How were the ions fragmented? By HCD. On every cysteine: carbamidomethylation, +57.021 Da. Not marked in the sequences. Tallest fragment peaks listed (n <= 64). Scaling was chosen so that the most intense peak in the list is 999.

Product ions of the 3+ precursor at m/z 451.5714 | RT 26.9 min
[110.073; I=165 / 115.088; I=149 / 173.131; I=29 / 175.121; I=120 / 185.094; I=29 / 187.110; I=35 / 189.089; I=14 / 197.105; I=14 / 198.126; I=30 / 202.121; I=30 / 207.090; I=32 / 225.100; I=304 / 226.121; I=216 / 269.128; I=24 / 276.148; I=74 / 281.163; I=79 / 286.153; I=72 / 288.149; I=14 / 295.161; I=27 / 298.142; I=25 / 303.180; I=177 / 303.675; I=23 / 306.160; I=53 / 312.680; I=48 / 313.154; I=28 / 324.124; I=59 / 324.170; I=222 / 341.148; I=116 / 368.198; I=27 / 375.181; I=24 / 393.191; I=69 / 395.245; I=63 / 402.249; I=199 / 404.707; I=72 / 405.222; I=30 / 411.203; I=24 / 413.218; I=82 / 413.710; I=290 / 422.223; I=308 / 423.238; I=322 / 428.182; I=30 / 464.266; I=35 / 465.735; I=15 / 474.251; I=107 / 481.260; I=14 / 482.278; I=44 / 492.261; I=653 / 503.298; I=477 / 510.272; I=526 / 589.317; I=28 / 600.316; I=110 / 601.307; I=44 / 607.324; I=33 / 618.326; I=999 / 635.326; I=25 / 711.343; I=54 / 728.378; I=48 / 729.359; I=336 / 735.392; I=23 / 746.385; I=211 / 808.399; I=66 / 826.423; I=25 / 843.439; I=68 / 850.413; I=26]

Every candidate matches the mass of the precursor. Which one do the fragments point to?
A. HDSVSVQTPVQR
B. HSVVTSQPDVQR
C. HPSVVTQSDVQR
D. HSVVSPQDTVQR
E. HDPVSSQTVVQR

Pick D, HSVVSPQDTVQR. Count of matched b and y ions: 4 for A, 8 for B, 3 for C, 17 for D and 3 for E.

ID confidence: 99%
Peaks accounted for: Imm-H = 110.073 | y1 = 175.121 | SP internal = 185.094 | SV internal = 187.110 | a2 = 197.105 | PQ-CO internal = 198.126 | b2-H2O = 207.090 | b2 = 225.100 | PQ internal = 226.121 | y2-NH3 = 286.153 | b6-H2O(2+) = 295.161 | y2 = 303.180 | b3-H2O = 306.160 | SPQ internal = 313.154 | b3 = 324.170 | PQD internal = 341.148 | b7(2+) = 368.198 | a4 = 395.245 | y3 = 402.249 | y7-H2O(2+) = 413.218 | y7-NH3(2+) = 413.710 | y7(2+) = 422.223 | b4 = 423.238 | SPQD internal = 428.182 | y8(2+) = 465.735 | a5 = 482.278 | b5-H2O = 492.261 | y4 = 503.298 | b5 = 510.272 | b6-H2O = 589.317 | y5-H2O = 600.316 | b6 = 607.324 | y5 = 618.326 | y6-H2O = 728.378 | y6-NH3 = 729.359 | b7 = 735.392 | y6 = 746.385 | y7 = 843.439 | b8 = 850.413